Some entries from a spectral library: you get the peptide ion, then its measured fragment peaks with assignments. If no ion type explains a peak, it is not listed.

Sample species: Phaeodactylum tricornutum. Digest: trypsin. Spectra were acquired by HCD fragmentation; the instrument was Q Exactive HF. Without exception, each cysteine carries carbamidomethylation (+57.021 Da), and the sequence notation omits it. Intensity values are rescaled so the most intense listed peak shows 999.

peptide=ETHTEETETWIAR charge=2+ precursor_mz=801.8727
110.0716	999	immonium H
129.1125	97	immonium R
175.1192	804	y1
340.1620	163	a3
350.1445	146	b3-18
368.1569	165	b3
646.3748	141	y5
678.3268	206	y11-17^2
876.4496	220	y7
987.4874	529	y8-18
1005.4944	240	y8
1134.5408	474	y9
1235.5837	629	y10
ID confidence: 99%